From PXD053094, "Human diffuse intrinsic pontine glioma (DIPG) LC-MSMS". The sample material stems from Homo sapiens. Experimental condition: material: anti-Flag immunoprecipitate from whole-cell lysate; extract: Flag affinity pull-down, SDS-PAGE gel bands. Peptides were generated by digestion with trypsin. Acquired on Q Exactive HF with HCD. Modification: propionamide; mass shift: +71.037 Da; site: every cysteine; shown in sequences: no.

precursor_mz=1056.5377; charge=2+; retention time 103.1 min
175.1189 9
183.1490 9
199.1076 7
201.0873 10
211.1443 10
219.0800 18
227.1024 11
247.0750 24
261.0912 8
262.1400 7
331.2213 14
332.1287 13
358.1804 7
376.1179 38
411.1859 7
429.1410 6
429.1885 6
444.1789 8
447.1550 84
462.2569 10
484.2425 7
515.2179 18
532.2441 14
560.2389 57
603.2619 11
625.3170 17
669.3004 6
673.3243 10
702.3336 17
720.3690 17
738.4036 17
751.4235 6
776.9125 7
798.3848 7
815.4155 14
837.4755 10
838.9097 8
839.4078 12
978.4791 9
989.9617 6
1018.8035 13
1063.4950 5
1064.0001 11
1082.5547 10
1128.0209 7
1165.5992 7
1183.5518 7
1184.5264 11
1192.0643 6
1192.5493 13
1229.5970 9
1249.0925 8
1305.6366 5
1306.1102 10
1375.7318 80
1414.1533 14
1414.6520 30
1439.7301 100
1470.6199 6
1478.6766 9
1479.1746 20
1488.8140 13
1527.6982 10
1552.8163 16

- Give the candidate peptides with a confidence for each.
  1. DMEALLPLM[Oxidation]NMVIYSIDK	85%

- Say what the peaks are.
  183.1490  internal LP-CO
201.0873  internal EA
211.1443  internal LP
219.0800  a2
247.0750  b2
261.0912  internal ME
262.1400  y2
332.1287  internal MEA
358.1804  internal PLM[Oxidation]
376.1179  b3
429.1410  b4-H2O
447.1550  b4
462.2569  y4
532.2441  a5
560.2389  b5
603.2619  internal PLM[Oxidation]NM
625.3170  y5
673.3243  b6
702.3336  internal PLM[Oxidation]NMV
720.3690  y12^2
738.4036  y6
776.9125  y13^2
837.4755  y7
1082.5547  y9
1165.5992  y10-CH4SO
1229.5970  y10
1375.7318  y12-CH4SO
1439.7301  y12
1488.8140  y13-CH4SO
1552.8163  y13

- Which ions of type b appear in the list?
  b2, b3, b4, b5 and b6.

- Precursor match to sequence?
  The theoretical value, m/z 1056.5249, yields a relative error of +12.1 ppm.